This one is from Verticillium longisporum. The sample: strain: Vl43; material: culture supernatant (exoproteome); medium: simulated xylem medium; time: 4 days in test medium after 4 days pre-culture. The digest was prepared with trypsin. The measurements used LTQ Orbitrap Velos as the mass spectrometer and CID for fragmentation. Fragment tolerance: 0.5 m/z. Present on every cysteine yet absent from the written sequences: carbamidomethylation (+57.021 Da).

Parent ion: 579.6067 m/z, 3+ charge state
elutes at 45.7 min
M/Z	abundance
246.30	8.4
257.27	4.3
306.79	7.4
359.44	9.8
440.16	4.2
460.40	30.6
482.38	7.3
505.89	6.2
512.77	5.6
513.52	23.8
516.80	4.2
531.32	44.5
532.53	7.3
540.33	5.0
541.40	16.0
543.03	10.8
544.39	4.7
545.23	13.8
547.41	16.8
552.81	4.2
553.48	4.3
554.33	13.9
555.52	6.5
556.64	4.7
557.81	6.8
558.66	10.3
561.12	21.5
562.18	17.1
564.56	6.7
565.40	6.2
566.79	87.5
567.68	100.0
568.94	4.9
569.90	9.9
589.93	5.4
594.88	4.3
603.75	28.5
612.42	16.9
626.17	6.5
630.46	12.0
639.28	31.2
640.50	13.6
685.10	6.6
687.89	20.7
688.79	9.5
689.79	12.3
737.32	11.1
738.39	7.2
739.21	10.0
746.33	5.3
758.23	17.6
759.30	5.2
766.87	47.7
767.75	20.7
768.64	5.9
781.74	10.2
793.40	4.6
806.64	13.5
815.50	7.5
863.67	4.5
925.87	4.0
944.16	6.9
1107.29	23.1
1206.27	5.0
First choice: LN[Ammonia-loss]GGDWCGTYVATIAR (confidence 65%)
Marked peaks: 246.30 [y2], 359.44 [y3], 440.16 [b5], 460.40 [y4], 531.32 [y5], 545.23 [b10-H2O(2+)], 547.41 [y10-H2O(2+)], 554.33 [b10(2+)], 594.88 [b11-H2O(2+)], 603.75 [b11(2+)], 612.42 [y6-H2O], 626.17 [b6], 630.46 [y6], 639.28 [b12(2+)], 689.79 [b13(2+)], 737.32 [b14-H2O(2+)], 746.33 [b14(2+)], 758.23 [a7], 781.74 [b15(2+)], 793.40 [y7], 1107.29 [b10]